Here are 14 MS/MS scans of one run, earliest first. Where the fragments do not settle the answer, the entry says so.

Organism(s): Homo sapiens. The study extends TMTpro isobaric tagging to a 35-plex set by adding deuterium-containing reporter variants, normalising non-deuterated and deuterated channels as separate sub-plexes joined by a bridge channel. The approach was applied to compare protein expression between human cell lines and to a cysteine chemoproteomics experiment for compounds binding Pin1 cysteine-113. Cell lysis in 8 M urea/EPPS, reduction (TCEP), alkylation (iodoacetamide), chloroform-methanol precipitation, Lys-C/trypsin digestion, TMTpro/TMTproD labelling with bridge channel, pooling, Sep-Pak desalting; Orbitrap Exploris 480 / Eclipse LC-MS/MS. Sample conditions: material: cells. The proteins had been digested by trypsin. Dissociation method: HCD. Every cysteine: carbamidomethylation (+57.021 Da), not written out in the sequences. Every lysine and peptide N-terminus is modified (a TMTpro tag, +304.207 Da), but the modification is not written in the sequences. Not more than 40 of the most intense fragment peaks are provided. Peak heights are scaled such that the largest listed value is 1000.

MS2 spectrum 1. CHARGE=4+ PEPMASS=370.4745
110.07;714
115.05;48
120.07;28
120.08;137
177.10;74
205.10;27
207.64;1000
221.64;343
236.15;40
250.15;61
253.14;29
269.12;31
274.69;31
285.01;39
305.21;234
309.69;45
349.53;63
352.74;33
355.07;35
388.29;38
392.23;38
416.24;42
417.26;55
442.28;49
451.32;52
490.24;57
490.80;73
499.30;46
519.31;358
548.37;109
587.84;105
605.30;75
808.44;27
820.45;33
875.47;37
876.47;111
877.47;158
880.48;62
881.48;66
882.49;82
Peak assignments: imm(H) 110.07, imm(F) 120.08, internal-GF-CO 177.10, internal-GF 205.10, b1^2+ 221.64, b2^2+ 250.15, y2^2+ 274.69, intact tag 305.21, y3^2+ 352.74, y4^2+ 417.26, b1 442.28, y1 451.32, internal-GFER 490.24, y5^2+ 490.80, b2 499.30, y6^2+ 519.31, y2 548.37
Match: HGFERPK, firm
Monoisotopic mass: 1477.8651 Da
Source protein: Pyruvate dehydrogenase phosphatase regulatory subunit, mitochondrial (PDPR, Q8NCN5)
Neutral mass: 1477.869 Da
Order not shown by the fragments: none

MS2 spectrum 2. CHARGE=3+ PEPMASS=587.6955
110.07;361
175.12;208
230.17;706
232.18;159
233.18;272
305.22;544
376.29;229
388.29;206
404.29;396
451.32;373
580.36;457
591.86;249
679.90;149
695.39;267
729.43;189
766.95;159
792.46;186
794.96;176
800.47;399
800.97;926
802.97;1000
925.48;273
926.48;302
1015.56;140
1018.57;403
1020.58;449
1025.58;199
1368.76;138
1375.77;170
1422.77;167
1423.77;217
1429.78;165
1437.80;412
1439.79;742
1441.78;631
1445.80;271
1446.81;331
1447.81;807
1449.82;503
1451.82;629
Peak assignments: intact tag 305.22, a1 376.29, b1 404.29, y1 451.32, y2 580.36, y3 695.39, y5 925.48, y5 13C 926.48
Match: VKTEDEK, good
Monoisotopic mass: 1760.0502 Da
Source protein: Histone deacetylase 1 (HDAC1, Q13547)
Neutral mass: 1760.065 Da
Order not shown by the fragments: T3-E4

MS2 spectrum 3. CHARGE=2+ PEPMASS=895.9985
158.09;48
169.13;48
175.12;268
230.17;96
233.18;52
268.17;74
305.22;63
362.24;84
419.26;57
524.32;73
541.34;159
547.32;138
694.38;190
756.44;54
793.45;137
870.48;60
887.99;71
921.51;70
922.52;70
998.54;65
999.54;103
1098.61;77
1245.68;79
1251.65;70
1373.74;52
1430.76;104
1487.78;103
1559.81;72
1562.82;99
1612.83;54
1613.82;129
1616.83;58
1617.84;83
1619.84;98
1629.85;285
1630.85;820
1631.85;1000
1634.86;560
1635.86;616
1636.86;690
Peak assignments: y1-NH3 158.09, y1 175.12, intact tag 305.22, b1 362.24, b2 419.26, y5-NH3 524.32, y5 541.34, b4 547.32, b5 694.38, y7 756.44, b6 793.45, y8 870.48, b7 921.51, b7 13C 922.52, y9 998.54
Match: GGGAFVQNSQPVAVR, firm
Monoisotopic mass: 1789.9760 Da
Source protein: Kinesin-1 heavy chain (KIF5B, P33176)
Neutral mass: 1789.982 Da
Order not shown by the fragments: G3-A4, S9-Q10, P11-V14

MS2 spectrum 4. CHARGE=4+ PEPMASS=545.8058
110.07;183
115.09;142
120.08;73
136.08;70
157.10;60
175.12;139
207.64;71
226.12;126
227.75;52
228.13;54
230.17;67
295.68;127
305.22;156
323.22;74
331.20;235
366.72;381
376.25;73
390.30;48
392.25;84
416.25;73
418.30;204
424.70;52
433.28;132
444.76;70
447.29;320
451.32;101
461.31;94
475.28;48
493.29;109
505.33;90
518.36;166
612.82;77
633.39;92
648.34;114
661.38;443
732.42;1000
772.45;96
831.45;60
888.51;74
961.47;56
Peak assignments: none
Match: unidentified
Neutral mass: 2179.194 Da

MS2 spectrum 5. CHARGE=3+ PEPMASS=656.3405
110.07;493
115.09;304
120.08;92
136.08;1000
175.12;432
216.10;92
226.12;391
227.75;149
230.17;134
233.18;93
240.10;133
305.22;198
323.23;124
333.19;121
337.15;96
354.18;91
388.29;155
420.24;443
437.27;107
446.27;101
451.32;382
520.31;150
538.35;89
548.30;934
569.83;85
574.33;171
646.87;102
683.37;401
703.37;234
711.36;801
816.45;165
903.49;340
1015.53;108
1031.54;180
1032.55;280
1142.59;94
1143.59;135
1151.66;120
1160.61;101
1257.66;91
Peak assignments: imm(Y) 136.08, y1 175.12, internal-QS 216.10, internal-PQ 226.12, intact tag 305.22, y3 333.19, internal-PQQ 354.18, b1 420.24, y4 446.27, a2 520.31, b2 548.30, y5 574.33, a3 683.37, y6 703.37, b3 711.36, y7 816.45, y8 903.49, y9 1031.54, y10-NH3 1142.59
Match: DQYPQQSLEQIGTR, good
Monoisotopic mass: 1966.0081 Da
Source protein: Tetratricopeptide repeat protein 17 (TTC17, Q96AE7)
Neutral mass: 1966.000 Da
Order not shown by the fragments: P4-Q5, G12-T13

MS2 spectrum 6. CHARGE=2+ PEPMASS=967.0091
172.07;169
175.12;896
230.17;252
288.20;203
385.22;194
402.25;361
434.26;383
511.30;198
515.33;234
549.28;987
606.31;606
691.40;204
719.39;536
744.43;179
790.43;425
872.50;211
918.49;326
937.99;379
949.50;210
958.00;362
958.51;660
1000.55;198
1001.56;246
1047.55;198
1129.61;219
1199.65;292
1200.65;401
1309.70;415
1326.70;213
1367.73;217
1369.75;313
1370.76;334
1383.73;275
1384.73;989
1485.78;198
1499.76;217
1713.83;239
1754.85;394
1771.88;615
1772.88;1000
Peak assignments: none
Match: unassigned
Neutral mass: 1932.004 Da

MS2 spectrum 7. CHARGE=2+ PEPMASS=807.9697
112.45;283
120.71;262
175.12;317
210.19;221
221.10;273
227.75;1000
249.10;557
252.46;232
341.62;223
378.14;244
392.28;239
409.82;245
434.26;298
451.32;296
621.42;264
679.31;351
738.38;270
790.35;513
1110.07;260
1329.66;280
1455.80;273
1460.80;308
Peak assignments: none
Match: no confident match
Neutral mass: 1613.925 Da

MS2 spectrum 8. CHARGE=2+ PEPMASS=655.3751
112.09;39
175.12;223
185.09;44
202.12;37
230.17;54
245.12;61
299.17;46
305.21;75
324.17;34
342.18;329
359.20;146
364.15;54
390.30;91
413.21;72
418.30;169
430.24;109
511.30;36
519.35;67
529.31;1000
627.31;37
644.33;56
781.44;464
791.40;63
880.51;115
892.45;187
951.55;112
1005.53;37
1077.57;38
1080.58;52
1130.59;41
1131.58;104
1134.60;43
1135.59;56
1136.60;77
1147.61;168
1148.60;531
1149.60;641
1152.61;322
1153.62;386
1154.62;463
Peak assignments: imm(R-NH3) 112.09, y1 175.12, internal-PS 185.09, y2-NH3 245.12, intact tag 305.21, y3-NH3 342.18, y3 359.20, internal-TFD 364.15, a1 390.30, y4-NH3 413.21, b1 418.30, y4 430.24, y5-H2O 511.30, b2 519.35, y5 529.31, y6-NH3 627.31, y6 644.33, b4 781.44, y7 791.40, b5 880.51, y8 892.45, b6 951.55
Match: ITFDVAPSR, firm
Monoisotopic mass: 1308.7362 Da
Neutral mass: 1308.736 Da
Order not shown by the fragments: P7-S8

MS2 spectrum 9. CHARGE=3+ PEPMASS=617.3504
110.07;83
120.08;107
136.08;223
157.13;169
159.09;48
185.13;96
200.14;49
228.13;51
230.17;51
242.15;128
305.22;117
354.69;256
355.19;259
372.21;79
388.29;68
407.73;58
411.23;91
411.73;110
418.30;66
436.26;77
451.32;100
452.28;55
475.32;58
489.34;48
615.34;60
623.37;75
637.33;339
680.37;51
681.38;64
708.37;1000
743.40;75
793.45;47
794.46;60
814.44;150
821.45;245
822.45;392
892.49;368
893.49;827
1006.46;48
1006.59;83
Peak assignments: imm(F) 120.08, imm(Y) 136.08, intact tag 305.22, b1 452.28, b2 615.34, y3 623.37, b3 743.40, b4 814.44
Match: FYQAVAATAGKD, good
Monoisotopic mass: 1849.0231 Da
Source protein: Uncharacterized protein C14orf119 (C14orf119, Q9NWQ9)
Neutral mass: 1849.029 Da
Order not shown by the fragments: V5-A9, G10-D12

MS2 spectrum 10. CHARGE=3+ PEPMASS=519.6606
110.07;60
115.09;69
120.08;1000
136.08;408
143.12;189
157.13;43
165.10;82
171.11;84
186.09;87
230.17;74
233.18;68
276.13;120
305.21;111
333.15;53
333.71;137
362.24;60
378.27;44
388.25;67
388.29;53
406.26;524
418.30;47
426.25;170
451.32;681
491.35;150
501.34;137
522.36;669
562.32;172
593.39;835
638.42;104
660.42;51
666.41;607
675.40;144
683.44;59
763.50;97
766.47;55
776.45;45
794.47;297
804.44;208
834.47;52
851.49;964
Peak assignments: imm(F) 120.08, internal-GI-CO 143.12, internal-GI 171.11, internal-QG 186.09, internal-FQ 276.13, intact tag 305.21, internal-FQG 333.15, a1 378.27, b1 406.26, y1 451.32, a2 491.35, b2-H2O 501.34, y2 522.36, y3 593.39, a3 638.42, b3 666.41, y5 763.50, a4 766.47, b4 794.47, b5-NH3 834.47, b5 851.49
Match: TIFQGIAAK, firm
Monoisotopic mass: 1555.9583 Da
Source protein: 6-phosphogluconate dehydrogenase, decarboxylating (PGD, P52209)
Neutral mass: 1555.960 Da
Order not shown by the fragments: I2-F3

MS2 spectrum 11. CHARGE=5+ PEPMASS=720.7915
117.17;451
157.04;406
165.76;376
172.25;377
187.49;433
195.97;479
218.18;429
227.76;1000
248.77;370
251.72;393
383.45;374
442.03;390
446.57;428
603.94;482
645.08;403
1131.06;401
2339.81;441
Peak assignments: none
Match: no peptide assigned
Neutral mass: 3598.921 Da

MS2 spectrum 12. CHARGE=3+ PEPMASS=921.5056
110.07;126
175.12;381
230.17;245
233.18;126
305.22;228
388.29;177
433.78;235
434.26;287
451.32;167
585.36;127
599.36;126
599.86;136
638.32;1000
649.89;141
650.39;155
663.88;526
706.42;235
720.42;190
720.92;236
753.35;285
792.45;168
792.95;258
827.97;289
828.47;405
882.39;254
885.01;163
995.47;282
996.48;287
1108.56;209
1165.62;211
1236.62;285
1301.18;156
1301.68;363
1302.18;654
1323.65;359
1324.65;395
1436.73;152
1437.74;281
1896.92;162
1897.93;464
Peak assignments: y1 175.12, intact tag 305.22, b2^2+ 433.78, b1 434.26, b5^2+ 599.36, b5^2+ 13C 599.86, y5 638.32, b6^2+ 663.88, b7^2+ 720.42, b7^2+ 13C 720.92, y6 753.35, b9^2+ 792.45, b9^2+ 13C 792.95, b10^2+ 827.97, b10^2+ 13C 828.47, y7 882.39, y8 995.47, y8 13C 996.48, y9 1108.56, y11 1236.62, y12 1323.65, y12 13C 1324.65, y13 1436.73, y17 1896.92
Match: EKPSFELSGALLEDTNTFR, good
Monoisotopic mass: 2761.4784 Da
Source protein: Smad nuclear-interacting protein 1 (SNIP1, Q8TAD8)
Neutral mass: 2761.495 Da
Order not shown by the fragments: P3-F5, T15-F18

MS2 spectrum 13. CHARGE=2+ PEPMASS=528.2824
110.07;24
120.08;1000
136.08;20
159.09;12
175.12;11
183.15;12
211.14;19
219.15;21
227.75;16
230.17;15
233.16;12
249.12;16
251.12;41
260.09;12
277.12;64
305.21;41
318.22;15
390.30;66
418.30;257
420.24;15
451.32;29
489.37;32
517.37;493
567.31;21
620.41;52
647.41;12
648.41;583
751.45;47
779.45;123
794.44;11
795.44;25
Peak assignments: none
Match: not identified
Neutral mass: 1054.550 Da

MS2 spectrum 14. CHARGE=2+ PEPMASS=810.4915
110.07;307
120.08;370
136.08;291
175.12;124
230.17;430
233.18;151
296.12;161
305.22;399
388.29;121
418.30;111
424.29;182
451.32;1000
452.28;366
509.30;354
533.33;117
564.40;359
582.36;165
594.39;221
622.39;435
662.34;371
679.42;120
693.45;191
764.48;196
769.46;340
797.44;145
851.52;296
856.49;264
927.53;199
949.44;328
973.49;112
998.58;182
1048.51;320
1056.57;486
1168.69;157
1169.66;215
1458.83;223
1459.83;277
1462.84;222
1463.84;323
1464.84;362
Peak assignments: imm(F) 120.08, intact tag 305.22, a1 424.29, y1 451.32, b1 452.28, b2 509.30, y2 564.40, a3 594.39, b3 622.39, y3 693.45, y4 764.48, b4 769.46, y5 851.52, b5 856.49, b6 927.53, y6 998.58, b7 1056.57, y8 1168.69, b8 1169.66
Match: FGLFSAEIK, good
Monoisotopic mass: 1618.9580 Da
Neutral mass: 1618.968 Da
Order not shown by the fragments: none